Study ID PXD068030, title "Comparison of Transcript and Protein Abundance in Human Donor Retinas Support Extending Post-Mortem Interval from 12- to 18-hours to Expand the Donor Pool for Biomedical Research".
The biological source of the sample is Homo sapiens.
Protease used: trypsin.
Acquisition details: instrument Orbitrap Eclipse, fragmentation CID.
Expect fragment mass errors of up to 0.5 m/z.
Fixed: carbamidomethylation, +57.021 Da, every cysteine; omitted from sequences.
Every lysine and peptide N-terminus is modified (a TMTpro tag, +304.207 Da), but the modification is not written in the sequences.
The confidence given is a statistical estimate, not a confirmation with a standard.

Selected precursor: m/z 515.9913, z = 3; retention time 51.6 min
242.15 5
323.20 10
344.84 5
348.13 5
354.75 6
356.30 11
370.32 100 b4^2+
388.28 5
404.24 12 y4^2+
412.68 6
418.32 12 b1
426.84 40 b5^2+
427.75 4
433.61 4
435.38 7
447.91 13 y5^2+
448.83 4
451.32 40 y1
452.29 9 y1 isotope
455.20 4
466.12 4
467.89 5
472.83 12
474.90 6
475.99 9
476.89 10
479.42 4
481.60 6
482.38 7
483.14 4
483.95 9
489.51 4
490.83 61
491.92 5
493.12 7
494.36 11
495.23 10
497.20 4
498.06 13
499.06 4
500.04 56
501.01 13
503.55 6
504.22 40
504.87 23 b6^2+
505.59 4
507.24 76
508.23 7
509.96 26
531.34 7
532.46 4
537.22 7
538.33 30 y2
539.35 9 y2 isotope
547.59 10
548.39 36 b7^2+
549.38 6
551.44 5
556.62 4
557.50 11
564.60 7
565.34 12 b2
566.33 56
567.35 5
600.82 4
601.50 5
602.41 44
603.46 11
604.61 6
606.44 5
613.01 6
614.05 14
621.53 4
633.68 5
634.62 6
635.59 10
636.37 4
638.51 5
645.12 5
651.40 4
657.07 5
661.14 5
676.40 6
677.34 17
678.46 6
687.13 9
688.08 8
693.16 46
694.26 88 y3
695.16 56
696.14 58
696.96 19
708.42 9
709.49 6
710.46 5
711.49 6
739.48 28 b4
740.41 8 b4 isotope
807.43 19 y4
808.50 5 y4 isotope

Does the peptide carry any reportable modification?
None.

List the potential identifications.
LFSSLRSK (secure)